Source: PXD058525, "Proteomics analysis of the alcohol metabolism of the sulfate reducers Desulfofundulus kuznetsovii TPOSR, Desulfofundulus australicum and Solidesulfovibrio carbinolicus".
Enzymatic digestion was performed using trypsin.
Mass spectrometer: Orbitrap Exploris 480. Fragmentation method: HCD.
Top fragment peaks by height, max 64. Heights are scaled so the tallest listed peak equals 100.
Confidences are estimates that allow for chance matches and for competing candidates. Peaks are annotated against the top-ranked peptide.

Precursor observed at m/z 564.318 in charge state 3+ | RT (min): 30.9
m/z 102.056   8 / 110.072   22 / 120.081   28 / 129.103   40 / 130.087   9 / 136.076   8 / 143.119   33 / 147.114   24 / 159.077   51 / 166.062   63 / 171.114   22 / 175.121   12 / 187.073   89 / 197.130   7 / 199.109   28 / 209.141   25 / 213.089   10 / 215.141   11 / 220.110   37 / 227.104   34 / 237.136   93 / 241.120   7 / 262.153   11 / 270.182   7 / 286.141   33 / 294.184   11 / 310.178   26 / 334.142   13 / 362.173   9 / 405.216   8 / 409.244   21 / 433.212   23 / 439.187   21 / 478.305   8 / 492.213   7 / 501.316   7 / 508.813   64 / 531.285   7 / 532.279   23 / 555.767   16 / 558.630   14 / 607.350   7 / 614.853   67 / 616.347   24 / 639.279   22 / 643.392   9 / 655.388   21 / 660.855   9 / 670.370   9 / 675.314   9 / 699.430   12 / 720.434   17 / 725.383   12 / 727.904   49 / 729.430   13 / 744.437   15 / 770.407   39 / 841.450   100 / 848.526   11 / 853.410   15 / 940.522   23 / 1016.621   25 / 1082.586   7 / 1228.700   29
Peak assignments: 147.11 (y1 +K), 294.18 (y2 +F), 478.31 (y4 +AL), 607.35 (y5 +E), 720.43 (y6 +L), 848.53 (y7 +K), 1016.62 (y9 +PA), 508.81 (y9^2), 1228.70 (y11 +PD), 614.85 (y11^2), 727.90 (y13^2 +PE), 237.14 (b2 +VH), 675.31 (b6), 129.10 (y1-H2O), 130.09 (y1-NH3), 670.37 (y12-H2O^2), 209.14 (a2), 439.19 (internal PEPD), 102.06 (imm E), 110.07 (imm H), 120.08 (imm F)
Best candidate: VHPEPDPAKLEALFK, probable
Mods: none; Elemental formula: C79H123N19O22
Looks chimeric with: DAVADFVVYK [z=2] - 187.07 (b2), 286.14 (b3), 310.18 (y2), 409.24 (y3), 655.39 (y5), 841.45 (y7), 940.52 (y8)